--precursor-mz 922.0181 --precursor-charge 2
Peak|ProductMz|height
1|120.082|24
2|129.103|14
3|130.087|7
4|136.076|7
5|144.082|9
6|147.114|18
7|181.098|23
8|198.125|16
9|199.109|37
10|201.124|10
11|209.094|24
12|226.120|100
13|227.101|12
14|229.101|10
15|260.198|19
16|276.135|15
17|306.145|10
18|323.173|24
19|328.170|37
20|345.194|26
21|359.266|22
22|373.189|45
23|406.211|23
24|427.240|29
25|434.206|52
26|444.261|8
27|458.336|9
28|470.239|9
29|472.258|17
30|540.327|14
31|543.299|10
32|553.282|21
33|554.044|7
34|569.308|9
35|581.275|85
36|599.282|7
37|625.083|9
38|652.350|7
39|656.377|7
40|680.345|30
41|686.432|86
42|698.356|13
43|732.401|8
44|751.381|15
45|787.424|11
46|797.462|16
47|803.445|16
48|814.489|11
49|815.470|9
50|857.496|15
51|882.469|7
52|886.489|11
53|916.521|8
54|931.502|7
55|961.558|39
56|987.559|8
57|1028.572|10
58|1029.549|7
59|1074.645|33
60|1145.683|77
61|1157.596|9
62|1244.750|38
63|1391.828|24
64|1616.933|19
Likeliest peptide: EPPQFVALFQPMVVLK
Confidence: very strong, 99%
Formula: C89H139N19O21S | Theoretical neutral mass: 1842.0114 Da | Precursor mass error: +5.6 ppm | Matched intensity: 82% | Backbone bonds with an ion: 13 of 15
Fragment annotation:
ion	m/z
immonium F	120.08
y1-H2O	129.10
y1-NH3	130.09
y1	147.11
int PQ-CO	198.13
a2	199.11
b2-H2O	209.09
int PQ	226.12
b2	227.10
int PM	229.10
y2	260.20
int QF	276.14
b3-H2O	306.15
int PPQ	323.17
int PMV	328.17
y3	359.27
int PQF	373.19
int PMVV	427.24
b4-H2O	434.21
y4	458.34
int PPQF	470.24
int PQFV	472.26
int PMVVL	540.33
int PQFVA	543.30
int PPQFV	569.31
b5-H2O	581.28
b5	599.28
int PQFVAL	656.38
b6-H2O	680.35
y6	686.43
b6	698.36
b7-H2O	751.38
y7-NH3	797.46
y7	814.49
y15^2	857.50
b8	882.47
y8	961.56
b9	1029.55
y9	1074.65
y10	1145.68
b10	1157.60
y11	1244.75
y12	1391.83
y14	1616.93

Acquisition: Organism of origin: Arabidopsis thaliana. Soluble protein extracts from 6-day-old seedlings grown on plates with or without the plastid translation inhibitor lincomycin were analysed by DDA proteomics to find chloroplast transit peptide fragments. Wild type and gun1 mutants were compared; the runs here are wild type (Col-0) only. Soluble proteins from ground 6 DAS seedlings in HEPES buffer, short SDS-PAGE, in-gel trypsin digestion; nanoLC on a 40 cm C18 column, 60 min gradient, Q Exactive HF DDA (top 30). Experimental condition: strain: Col-0; genotype: wild type; material: seedlings (cotyledons); treatment: lincomycin; time: 6 days after sowing; extract: soluble protein fraction. Cleaved with trypsin.